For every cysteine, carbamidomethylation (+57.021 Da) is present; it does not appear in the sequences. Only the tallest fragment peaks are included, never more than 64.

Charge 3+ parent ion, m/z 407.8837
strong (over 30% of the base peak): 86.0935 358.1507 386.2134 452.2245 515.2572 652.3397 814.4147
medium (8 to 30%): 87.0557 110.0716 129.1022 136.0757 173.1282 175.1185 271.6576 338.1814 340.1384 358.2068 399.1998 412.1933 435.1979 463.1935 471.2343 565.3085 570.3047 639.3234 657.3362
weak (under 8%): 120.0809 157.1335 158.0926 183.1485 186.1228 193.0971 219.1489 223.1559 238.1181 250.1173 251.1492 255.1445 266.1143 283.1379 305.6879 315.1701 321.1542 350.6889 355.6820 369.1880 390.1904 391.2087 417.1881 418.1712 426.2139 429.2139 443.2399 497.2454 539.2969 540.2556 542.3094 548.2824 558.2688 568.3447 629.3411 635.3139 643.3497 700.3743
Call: GYHLVSLNYR [0.99]
PTMs: none; Share of listed intensity explained: 54%; Cleavages seen: 7 of 9; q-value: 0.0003; Protein match: Alpha/beta hydrolase fold-3 domain-containing protein (SMACR_05060, A0A8S8ZWQ1); Residues: 87-96; Organism: Sordaria macrospora; Measured neutral mass: 1220.629 Da
Fragment matches: y1 at 175.12 | y2 at 338.18 | y3 at 452.22 | y4 at 565.31 | y5 at 652.34 | b3 at 358.15 | b4 at 471.23 | b5 at 570.30 | b6 at 657.34 | y1-NH3 at 158.09 | y2-NH3 at 321.15 | y3-NH3 at 435.20 | y4-NH3 at 548.28 | y5-NH3 at 635.31 | b3-H2O at 340.14 | b6-H2O at 639.32 | b9-H2O 2+ at 515.26 | a2 at 193.10 | a4 at 443.24 | a5 at 542.31 | a6 at 629.34 | int HL-CO at 223.16 | int HL at 251.15 | imm. N at 87.06 | imm. H at 110.07 | imm. Y at 136.08

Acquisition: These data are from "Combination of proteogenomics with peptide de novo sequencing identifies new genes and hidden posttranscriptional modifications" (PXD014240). In terms of species, the sample is from Sordaria macrospora. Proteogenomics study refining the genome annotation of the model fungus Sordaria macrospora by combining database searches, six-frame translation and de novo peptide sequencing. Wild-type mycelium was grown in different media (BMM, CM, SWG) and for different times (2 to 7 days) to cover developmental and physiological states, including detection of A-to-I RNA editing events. Digestion protease: trypsin.